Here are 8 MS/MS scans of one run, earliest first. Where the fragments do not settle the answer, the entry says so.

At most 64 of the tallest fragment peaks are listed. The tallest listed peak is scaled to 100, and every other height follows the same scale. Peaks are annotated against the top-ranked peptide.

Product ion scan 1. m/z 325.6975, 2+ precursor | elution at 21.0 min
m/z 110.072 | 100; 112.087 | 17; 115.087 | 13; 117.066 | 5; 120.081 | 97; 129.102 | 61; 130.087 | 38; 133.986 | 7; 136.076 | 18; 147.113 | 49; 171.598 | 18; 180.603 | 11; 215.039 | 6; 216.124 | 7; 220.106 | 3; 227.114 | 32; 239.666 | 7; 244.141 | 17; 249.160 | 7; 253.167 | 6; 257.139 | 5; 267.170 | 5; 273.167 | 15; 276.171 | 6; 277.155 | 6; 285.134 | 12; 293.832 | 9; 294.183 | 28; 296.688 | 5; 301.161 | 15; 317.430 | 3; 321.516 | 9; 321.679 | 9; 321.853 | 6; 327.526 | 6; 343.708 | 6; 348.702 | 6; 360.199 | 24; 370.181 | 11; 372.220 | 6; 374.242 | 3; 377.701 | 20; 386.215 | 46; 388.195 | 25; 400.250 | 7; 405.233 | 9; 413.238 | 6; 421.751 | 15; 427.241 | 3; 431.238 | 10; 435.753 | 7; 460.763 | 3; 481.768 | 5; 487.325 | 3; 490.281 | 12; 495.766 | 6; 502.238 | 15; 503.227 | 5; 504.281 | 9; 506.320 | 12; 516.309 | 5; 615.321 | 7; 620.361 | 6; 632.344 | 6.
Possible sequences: none found
Seems to contain ions of: SRGSNLRVHFK (4+, m/z 325.94): 147.113 is y1, 244.141 is b2, 294.183 is y2, 301.161 is b3, 388.195 is b4, 431.238 is y3, 502.238 is b5, 615.321 is b6

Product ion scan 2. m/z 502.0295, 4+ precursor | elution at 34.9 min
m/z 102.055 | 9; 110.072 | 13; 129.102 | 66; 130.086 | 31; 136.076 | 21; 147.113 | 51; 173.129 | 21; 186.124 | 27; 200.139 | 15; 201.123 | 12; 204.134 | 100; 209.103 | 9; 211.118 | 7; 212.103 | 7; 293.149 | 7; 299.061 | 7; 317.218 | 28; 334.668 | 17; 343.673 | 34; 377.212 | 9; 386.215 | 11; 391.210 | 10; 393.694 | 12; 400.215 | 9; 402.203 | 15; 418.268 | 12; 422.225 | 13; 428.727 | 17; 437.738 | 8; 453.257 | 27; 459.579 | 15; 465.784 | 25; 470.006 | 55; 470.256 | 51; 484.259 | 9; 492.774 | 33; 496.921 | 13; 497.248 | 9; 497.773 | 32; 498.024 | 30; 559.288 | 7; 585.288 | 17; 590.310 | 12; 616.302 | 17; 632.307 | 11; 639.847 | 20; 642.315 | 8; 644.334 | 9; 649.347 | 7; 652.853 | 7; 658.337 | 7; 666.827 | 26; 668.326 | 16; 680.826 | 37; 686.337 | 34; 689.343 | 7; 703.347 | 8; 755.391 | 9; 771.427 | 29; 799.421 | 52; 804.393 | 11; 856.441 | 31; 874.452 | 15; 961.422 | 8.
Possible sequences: unknown

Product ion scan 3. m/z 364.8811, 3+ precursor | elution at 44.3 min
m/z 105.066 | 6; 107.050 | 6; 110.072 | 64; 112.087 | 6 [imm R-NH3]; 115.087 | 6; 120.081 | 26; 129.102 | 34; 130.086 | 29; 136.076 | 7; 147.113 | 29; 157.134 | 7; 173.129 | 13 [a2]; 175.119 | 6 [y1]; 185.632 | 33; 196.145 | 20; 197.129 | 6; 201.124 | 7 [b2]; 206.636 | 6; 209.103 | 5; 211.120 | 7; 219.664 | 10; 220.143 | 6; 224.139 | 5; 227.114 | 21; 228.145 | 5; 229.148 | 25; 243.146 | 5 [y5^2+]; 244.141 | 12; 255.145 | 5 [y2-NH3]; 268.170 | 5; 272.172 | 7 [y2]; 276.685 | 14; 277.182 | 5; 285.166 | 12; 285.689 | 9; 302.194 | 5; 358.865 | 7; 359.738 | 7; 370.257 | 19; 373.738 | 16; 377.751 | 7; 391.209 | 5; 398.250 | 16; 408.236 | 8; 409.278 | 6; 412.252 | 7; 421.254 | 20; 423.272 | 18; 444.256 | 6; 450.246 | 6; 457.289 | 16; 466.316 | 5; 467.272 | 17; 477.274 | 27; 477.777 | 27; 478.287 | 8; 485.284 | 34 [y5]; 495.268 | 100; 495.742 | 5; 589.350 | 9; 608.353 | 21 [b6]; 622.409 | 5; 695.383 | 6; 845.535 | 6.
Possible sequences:
1. SLRPGPAAAPR	low

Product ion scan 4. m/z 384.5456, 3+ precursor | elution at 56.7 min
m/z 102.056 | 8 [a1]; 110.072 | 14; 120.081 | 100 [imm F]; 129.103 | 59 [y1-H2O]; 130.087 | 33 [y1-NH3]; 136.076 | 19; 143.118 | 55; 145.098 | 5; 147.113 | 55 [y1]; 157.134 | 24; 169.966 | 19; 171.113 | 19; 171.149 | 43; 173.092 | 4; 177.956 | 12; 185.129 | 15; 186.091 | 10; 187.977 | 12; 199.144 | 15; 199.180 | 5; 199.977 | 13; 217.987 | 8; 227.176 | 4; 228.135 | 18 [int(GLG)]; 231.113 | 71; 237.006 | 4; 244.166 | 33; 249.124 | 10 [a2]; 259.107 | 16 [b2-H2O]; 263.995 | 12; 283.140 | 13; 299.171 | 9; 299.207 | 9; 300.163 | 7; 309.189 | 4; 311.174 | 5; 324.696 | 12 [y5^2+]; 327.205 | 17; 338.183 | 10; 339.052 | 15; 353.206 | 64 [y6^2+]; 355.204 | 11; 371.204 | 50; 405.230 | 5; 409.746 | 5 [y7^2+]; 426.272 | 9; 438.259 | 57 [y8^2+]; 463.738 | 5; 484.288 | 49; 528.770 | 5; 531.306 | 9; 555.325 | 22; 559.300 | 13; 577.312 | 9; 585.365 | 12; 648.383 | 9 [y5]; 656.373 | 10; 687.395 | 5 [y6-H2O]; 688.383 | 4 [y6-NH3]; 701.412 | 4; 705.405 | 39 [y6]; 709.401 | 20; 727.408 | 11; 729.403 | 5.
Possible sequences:
1. EFGLGPRTFK	high
Intensity explained: 40%
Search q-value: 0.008
From protein: GPALPP motifs-containing protein 1 (Gpalpp1, Q69ZC8)
Position in protein: 207-216
Stretches of unproven order: E1-F2, P6-F9

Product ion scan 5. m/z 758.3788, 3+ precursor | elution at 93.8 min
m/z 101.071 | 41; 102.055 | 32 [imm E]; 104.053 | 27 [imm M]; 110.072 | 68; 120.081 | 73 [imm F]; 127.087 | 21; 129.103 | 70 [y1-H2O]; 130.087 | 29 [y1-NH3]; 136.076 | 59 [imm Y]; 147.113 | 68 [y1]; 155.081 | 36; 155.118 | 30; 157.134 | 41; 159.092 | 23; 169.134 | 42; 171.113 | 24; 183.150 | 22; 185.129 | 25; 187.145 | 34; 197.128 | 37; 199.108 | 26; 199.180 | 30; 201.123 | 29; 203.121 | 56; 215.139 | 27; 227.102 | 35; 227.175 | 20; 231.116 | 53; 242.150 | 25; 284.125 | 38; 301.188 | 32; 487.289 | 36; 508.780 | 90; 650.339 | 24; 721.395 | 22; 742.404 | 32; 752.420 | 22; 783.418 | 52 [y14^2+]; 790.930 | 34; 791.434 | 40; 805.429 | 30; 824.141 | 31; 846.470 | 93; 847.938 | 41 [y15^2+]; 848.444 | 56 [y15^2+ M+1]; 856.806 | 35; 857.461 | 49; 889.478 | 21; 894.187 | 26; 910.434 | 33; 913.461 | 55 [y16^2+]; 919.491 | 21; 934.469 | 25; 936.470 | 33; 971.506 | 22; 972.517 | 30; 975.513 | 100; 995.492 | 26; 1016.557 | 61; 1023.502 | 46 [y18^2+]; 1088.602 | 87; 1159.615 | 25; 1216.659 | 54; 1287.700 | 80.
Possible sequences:
1. GGLGYMEGTSEFEARVISLEK	high
Intensity explained: 23%
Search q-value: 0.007
From protein: Tyrosine-protein kinase BAZ1B (Baz1b, Q9Z277)
Position in protein: 1069-1089
Stretches of unproven order: G1-L3, G4-Y5, G8-E20

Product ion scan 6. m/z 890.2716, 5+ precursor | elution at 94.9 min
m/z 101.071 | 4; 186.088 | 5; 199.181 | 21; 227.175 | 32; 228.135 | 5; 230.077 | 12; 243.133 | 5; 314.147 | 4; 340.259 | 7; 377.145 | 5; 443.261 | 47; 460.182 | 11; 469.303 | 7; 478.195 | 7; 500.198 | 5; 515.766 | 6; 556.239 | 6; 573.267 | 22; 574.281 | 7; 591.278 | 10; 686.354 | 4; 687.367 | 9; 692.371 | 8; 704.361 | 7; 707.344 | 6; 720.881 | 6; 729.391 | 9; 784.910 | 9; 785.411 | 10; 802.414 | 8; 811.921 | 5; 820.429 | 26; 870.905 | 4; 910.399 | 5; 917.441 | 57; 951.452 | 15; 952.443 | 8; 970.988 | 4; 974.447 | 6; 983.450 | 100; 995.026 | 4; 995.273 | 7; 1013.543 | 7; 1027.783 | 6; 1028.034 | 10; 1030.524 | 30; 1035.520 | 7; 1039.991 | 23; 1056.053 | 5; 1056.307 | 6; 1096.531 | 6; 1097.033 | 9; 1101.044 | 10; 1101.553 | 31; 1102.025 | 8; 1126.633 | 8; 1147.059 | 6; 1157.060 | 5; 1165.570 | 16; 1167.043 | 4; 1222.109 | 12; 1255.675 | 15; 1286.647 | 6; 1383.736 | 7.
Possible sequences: unknown
Seems to contain ions of: LLIEMEQRLEQGQAIDDLMPAQK (3+, m/z 890.47): 227.175 is b2, 340.259 is b3, 443.261 is y4, 469.303 is b4, 802.414 is y7, 917.441 is y8, 1013.543 is b8, 1030.524 is y9, 1126.633 is b9, 1255.675 is b10, 1286.647 is y12, 1383.736 is b11

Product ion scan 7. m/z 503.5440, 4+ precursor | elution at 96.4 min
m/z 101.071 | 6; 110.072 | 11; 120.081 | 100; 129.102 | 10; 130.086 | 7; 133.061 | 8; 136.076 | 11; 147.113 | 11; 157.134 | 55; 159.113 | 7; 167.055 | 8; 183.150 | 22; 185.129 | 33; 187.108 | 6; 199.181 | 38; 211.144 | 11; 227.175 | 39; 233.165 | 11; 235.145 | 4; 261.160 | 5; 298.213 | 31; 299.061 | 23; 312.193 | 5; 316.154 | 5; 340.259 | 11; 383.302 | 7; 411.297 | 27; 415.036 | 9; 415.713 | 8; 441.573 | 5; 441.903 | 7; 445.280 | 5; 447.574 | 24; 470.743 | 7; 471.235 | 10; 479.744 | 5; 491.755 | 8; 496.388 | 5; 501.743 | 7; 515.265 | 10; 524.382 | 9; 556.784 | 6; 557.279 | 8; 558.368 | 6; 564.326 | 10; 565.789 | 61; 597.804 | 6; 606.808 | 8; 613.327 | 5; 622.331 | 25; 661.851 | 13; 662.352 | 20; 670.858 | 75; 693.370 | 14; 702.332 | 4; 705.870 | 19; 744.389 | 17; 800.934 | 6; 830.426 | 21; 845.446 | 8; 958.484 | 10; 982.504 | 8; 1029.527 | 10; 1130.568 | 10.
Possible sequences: unknown

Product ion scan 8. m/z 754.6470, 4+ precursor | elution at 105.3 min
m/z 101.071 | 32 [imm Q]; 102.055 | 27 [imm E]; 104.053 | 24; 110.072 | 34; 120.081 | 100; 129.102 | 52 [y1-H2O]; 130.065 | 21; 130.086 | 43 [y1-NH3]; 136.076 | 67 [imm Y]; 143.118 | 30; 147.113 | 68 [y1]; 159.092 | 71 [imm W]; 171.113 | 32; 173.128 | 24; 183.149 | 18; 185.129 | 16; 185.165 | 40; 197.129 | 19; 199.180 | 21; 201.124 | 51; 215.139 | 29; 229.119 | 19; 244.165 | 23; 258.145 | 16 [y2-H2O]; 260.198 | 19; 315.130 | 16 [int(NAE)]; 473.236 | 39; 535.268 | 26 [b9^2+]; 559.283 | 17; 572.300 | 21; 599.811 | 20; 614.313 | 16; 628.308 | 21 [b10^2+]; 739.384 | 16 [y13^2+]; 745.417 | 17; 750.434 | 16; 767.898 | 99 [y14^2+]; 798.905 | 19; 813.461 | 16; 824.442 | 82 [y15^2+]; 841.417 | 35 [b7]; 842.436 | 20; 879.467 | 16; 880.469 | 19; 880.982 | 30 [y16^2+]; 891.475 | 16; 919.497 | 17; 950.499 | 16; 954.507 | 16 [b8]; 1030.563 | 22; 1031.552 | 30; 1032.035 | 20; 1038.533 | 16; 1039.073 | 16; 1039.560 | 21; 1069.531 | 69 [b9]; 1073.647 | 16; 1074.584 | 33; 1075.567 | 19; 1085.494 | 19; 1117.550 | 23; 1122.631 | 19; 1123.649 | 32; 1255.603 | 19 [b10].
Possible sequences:
1. IQDRQEAIDWLLGLAVRLEYGDNAEK	high
Intensity explained: 42%
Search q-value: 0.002
From protein: RNA transcription, translation and transport factor protein (RTRAF, Q9CQE8)
Position in protein: 73-98
Stretches of unproven order: I1-A7, L14-E25

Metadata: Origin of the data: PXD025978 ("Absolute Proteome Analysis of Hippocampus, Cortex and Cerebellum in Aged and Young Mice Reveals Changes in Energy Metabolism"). This one is from Mus musculus. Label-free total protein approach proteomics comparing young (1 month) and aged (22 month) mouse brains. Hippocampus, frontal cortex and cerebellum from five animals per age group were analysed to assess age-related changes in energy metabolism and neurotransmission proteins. Experimental condition: strain: C57BL/10J; extract: SDS lysate, MED FASP LysC and trypsin digest. Digest: trypsin. Tandem mass spectra were obtained on Q Exactive HF by means of HCD fragmentation.